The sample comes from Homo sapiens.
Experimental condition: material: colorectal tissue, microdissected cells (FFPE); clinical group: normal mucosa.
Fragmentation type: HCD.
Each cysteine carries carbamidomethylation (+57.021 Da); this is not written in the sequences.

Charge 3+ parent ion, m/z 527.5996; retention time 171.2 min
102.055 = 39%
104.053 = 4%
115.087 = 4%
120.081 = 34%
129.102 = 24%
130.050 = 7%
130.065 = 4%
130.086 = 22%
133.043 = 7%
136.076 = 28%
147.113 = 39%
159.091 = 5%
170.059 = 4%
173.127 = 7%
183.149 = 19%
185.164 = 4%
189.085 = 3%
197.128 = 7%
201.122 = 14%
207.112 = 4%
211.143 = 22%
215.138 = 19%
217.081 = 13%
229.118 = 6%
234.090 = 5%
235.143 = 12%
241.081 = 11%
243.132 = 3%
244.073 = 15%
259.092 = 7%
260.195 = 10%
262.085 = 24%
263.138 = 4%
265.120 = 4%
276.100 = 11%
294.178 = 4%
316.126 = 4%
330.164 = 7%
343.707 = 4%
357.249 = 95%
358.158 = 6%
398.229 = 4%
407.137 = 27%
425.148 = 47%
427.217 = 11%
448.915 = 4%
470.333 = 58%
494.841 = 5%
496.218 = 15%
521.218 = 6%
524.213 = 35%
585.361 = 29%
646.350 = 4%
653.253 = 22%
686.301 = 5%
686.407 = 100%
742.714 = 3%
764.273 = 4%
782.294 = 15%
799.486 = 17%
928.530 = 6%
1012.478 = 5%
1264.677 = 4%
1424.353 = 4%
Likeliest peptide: CTYVEEITDLPIK - very high
PTMs: only the fixed ones; Source protein: 26S proteasome non-ATPase regulatory subunit 12 (PSMD12, O00232); Taxon: Homo sapiens; Precursor neutral mass: 1579.777 Da
Fragment annotation: 102.055 imm E; 129.102 y(1)-18; 130.086 y(1)-17; 133.043 a(1); 136.076 imm Y; 147.113 y(1); 183.149 int(LP-28); 189.085 int(TD-28); 197.128 int(IT-18); 201.122 int(VE-28); 211.143 int(LP); 215.138 int(IT); 217.081 int(TD); 229.118 int(VE); 234.090 a(2); 235.143 int(YV-28); 241.081 int(EE-18); 243.132 int(EI); 244.073 b(2)-18; 259.092 int(EE); 260.195 y(2); 262.085 b(2); 263.138 int(YV); 265.120 int(TY); 330.164 int(ITD); 343.707 y(6)^2+; 357.249 y(3); 358.158 int(VEE); 407.137 b(3)-18; 425.148 b(3); 427.217 int(TDLP); 470.333 y(4); 496.218 a(4); 524.213 b(4); 585.361 y(5); 653.253 b(5); 686.407 y(6); 782.294 b(6); 799.486 y(7); 928.530 y(8)